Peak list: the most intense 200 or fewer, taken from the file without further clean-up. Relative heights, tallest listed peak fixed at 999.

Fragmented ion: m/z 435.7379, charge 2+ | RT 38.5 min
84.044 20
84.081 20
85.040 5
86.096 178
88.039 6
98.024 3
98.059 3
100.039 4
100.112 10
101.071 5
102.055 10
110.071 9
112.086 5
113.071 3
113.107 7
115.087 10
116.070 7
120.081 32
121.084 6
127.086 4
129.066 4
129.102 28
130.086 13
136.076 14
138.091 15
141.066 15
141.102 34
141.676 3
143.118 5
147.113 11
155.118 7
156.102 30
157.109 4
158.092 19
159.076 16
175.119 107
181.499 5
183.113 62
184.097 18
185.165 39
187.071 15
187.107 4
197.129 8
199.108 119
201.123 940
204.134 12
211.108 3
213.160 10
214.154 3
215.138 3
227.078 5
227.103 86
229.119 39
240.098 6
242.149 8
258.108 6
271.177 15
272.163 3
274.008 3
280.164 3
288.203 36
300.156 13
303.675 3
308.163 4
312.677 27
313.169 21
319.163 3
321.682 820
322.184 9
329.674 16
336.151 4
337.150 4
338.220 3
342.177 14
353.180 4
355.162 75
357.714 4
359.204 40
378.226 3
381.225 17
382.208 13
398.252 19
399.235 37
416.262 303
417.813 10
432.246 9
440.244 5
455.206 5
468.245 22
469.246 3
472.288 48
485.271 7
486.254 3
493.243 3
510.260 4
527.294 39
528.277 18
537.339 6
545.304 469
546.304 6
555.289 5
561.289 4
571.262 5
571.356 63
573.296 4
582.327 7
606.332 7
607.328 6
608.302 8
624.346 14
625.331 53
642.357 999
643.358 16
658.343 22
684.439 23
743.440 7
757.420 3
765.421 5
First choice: DLPEQLR (0.99)
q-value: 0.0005; Taxon: Pisum sativum; Measured neutral mass: 869.461 Da; Stretches of unproven order: none
Peak assignments:
m/z 84.044: Imm-E-18
m/z 86.096: Imm-L/I
m/z 88.039: a_1
m/z 101.071: Imm-Q
m/z 102.055: Imm-E
m/z 112.086: Imm-R-17
m/z 157.109: y_1-18
m/z 158.092: y_1-17
m/z 175.119: y_1
m/z 199.108: int(PE-28)
m/z 201.123: a_2
m/z 211.108: b_2-18
m/z 214.154: int(QL-28)
m/z 227.103: int(PE)
m/z 229.119: b_2
m/z 240.098: int(EQ-18)
m/z 242.149: int(QL)
m/z 258.108: int(EQ)
m/z 271.177: y_2-17
m/z 288.203: y_2
m/z 308.163: b_3-18
m/z 312.677: y_5-18^2
m/z 313.169: y_5-17^2
m/z 321.682: y_5^2
m/z 322.184: y_5^2 M+1
m/z 337.150: int(PEQ-18)
m/z 355.162: int(PEQ)
m/z 378.226: y_6^2
m/z 398.252: y_3-18
m/z 399.235: y_3-17
m/z 416.262: y_3
m/z 468.245: int(LPEQ)
m/z 469.246: int(LPEQ) M+1
m/z 527.294: y_4-18
m/z 528.277: y_4-17
m/z 545.304: y_4
m/z 546.304: y_4 M+1
m/z 624.346: y_5-18
m/z 625.331: y_5-17
m/z 642.357: y_5
m/z 643.358: y_5 M+1
Probable co-eluting peptide: GEIVIPSR [z=2] - b_2 187.071, b_3 300.156, y_3 359.204, y_4 472.288, y_5 571.356, y_6 684.439

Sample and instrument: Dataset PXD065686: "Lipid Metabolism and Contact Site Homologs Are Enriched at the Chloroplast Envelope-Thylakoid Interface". Sample: Lathyrus oleraceus. The study asks how lipids move from the chloroplast envelope to the thylakoid membrane, testing for direct membrane contacts. Pea chloroplast membranes were split into inner envelope and thylakoid fractions and then separated on continuous sucrose gradients. Serial gradient fractions were profiled by proteomics to find proteins enriched in an intermediate-density membrane population. The proteins were cleaved with trypsin. Instrument = Orbitrap Eclipse.